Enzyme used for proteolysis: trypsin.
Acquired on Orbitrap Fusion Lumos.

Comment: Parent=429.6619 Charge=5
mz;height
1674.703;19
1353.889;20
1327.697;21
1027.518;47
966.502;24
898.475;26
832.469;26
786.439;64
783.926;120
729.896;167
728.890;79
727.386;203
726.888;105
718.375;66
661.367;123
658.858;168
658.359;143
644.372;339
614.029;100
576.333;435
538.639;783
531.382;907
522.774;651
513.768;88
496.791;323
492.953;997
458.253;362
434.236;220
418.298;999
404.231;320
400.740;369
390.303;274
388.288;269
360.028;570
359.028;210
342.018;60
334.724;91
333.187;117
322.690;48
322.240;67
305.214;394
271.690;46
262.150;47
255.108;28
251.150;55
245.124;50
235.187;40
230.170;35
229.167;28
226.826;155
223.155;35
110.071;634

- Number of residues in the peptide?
  Residue count: 13.

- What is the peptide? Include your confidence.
  1. [TMTpro]-ILHK[TMTpro]EDRPLTASR 99%

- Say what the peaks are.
  110.071: imm. H, 223.155: internal-LH-CO, 245.124: y2-NH3, 251.150: internal-LH, 262.150: y2, 305.214: cleaved tag, 322.690: y6^2, 333.187: y3, 334.724: b3^2, 390.303: a1, 400.740: y7^2, 418.298: b1, 434.236: y4, 458.253: y8^2, 492.953: y10^3, 513.768: y9-H2O^2, 522.774: y9^2, 531.382: b2, 538.639: y11^3, 576.333: y12^3, 644.372: y6, 898.475: y8-NH3, 1027.518: y9-NH3

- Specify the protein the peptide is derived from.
  Zinc ribbon domain-containing protein (Bd3217, Q6MIE4), residues 208 to 220.